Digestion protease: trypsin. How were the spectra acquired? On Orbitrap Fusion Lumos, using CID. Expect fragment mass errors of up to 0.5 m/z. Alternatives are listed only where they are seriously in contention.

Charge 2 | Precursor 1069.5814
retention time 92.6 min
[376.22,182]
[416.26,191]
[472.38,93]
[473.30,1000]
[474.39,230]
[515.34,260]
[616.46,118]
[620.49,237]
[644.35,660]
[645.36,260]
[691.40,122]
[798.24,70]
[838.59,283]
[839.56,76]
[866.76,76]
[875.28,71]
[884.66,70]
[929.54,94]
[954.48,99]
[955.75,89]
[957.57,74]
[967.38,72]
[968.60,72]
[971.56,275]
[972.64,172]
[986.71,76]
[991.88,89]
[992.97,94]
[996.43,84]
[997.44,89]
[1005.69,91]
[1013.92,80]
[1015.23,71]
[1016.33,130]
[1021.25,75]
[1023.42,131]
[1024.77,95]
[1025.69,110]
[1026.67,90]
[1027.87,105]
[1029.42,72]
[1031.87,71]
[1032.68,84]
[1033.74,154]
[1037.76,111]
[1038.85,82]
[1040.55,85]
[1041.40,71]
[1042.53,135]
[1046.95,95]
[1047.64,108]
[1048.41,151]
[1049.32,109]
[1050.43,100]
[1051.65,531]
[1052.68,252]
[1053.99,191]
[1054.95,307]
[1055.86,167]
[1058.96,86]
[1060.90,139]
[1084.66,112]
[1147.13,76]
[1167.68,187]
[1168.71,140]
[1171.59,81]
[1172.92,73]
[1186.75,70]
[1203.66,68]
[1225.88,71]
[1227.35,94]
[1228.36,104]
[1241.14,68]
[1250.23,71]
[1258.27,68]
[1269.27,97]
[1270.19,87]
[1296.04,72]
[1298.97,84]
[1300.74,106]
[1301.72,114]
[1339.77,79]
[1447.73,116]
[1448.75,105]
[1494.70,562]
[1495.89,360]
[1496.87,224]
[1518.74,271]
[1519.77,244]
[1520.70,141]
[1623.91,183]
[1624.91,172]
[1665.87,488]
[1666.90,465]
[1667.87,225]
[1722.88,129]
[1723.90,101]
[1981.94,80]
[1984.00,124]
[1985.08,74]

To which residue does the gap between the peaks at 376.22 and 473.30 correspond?
Subtraction gives 97.08, which matches the residue mass of proline (P) (97.05).

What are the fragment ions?
376.22,y1
473.30,y2
620.49,y3
691.40,y4
838.59,y5
1167.68,y8
1494.70,y11
1623.91,y12
1722.88,y13
416.26,b1
515.34,b2
644.35,b3
971.56,b6
1084.66,b7
1171.59,b8
1300.74,b9
1447.73,b10
1518.74,b11
1665.87,b12
616.46,a3
474.39,y2 M+1
645.36,b3 M+1
839.56,y5 M+1
972.64,b6 M+1
1168.71,y8 M+1
1448.75,b10 M+1
1495.89,y11 M+1
1519.77,b11 M+1
1624.91,y12 M+1
1666.90,b12 M+1
1723.90,y13 M+1

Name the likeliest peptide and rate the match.
[TMT6plex]-WVEPTELSEFAFPK[TMT6plex]
Confidence: secure

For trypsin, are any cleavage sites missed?
None.

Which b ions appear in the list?
b1, b2, b3, b6, b7, b8, b9, b10, b11 and b12.

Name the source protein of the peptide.
Adenine DNA glycosylase (Synpcc7942_0673, Q31QG4), residues 332 to 345.

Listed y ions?
y1, y2, y3, y4, y5, y8, y11, y12 and y13.